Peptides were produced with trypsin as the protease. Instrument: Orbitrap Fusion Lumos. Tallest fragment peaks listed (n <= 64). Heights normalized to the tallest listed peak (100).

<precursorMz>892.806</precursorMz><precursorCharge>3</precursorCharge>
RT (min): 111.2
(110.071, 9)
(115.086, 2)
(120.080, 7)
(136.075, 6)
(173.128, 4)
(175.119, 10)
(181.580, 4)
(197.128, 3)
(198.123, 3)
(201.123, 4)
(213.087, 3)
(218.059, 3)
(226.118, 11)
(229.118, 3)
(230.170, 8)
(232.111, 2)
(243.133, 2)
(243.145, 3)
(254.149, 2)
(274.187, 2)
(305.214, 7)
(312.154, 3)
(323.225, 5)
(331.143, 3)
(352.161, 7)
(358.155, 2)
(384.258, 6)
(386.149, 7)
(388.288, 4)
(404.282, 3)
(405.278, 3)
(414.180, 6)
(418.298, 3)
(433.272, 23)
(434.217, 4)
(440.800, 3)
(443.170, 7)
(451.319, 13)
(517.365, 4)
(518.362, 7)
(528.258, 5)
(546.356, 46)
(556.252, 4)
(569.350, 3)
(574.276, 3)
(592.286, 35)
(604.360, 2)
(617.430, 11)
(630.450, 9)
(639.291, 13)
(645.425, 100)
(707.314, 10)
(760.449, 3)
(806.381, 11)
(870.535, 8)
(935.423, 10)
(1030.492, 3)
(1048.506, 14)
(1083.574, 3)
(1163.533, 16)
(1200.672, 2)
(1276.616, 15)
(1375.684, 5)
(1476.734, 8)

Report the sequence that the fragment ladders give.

Precursor m/z 892.806, charge 3+, neutral mass 2675.396 Da.

Take water plus a proton (19.018) as the start and read the y series from the C-terminus:
y1 175.119: +156.101 = R
y2 274.187: +99.068 = V
y3 434.217: +160.030 = C(+57.02)
y5 592.286: +158.069 = a gap consistent with A + S, or G + T
y6 707.314: +115.028 = D
y7 806.381: +99.067 = V
y8 935.423: +129.042 = E
y9 1048.506: +113.083 = L/I
y10 1163.533: +115.027 = D
y11 1276.616: +113.083 = L/I
y12 1375.684: +99.068 = V
y13 1476.734: +101.050 = T
Taking the last y ion from MH+ leaves 1199.67 = an unresolved gap

b series (read from the N-terminus; start 1.007, a proton):
b1 433.272: +432.265 = Q with the terminal +304.21
b2 546.356: +113.084 = L/I
b3 645.425: +99.069 = V
b5 870.535: +225.110 = a gap consistent with P + Q
b? 1200.672: +330.137 = an unresolved gap

Sequence with mass gaps: (+304.21)-QLV[225.110 Da][330.137 Da]TVLDLEVD[158.069 Da]C(+57.02)VR. L is written for L/I.

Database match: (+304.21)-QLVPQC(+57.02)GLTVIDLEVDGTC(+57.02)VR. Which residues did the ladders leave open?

The gap of 225.110 is PQ, calculated 225.111.
The gap of 330.137 is C(+57.02)GL, calculated 330.136.
The gap of 158.069 is GT, calculated 158.069.
The whole peptide comes to 2675.395 Da, against 2675.396 measured.

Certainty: 99%
Fragment matches: 173.128: internal-TV-CO; 175.119: y1; 197.128: internal-VP; 198.123: internal-PQ-CO; 201.123: internal-TV; 218.059: internal-C(+57.02)G; 226.118: internal-PQ; 229.118: internal-ID; 243.133: internal-LE; 274.187: y2; 305.214: whole tag; 331.143: internal-C(+57.02)GL; 386.149: internal-PQC(+57.02); 405.278: a1; 433.272: b1; 434.217: y3; 443.170: internal-PQC(+57.02)G; 518.362: a2; 546.356: b2; 556.252: internal-PQC(+57.02)GL; 574.276: y5-H2O; 592.286: y5; 617.430: a3; 645.425: b3; 707.314: y6; 806.381: y7; 870.535: b5; 935.423: y8; 1030.492: y9-H2O; 1048.506: y9; 1163.533: y10; 1200.672: b8; 1276.616: y11; 1375.684: y12; 1476.734: y13